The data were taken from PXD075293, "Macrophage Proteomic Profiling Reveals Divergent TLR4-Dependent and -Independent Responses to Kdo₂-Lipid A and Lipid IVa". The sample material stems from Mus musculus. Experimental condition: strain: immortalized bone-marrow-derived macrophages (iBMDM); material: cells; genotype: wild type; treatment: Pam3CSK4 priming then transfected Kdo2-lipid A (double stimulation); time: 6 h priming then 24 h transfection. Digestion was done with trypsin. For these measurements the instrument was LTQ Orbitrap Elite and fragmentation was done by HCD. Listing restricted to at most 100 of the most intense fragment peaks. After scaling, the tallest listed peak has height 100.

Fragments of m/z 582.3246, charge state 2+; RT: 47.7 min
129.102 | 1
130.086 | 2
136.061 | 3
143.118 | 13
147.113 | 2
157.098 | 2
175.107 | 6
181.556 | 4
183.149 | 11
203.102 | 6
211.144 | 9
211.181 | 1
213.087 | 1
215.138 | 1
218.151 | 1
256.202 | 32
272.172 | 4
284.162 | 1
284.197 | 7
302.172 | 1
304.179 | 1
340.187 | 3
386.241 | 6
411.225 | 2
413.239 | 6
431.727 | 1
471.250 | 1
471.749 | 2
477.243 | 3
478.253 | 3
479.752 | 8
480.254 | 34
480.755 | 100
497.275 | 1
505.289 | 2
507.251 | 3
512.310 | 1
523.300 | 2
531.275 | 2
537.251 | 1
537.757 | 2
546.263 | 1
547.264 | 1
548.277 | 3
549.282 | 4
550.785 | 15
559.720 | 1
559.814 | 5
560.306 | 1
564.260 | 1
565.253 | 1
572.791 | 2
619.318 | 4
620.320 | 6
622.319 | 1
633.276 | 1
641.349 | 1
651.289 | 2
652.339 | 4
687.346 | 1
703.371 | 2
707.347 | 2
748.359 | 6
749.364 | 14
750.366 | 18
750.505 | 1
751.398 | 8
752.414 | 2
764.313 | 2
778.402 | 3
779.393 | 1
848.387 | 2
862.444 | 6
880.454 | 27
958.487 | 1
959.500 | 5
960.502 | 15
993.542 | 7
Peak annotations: 147.113 is y1 +K, 218.151 is y2 +A, 386.241 is y4 +PA, 523.300 is y5 +H, 652.339 is y6 +E, 751.398 is y7 +V, 880.454 is y8 +E, 993.542 is y9 +L, 497.275 is y9^2, 284.197 is b2 +(+57.02)-LL, 413.239 is b3 +E, 512.310 is b4 +V, 641.349 is b5 +E, 778.402 is b6 +H, 129.102 is y1-H2O, 130.086 is y1-NH3, 862.444 is y8-H2O, 431.727 is y8-H2O^2, 143.118 is a1, 256.202 is a2
Best hit: (+57.02)-LLEVEHPAAK [very likely, 85%]
Mods: carbamidomethylation on the N-terminus
Elemental formula: C52H86N14O16
Monoisotopic mass: 1162.6346 Da
Error: +0.0 ppm
Intensity explained: 28%
Cleavages seen: 8 of 9
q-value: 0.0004
Taxon: Mus musculus
Order not shown by the fragments: P7-A8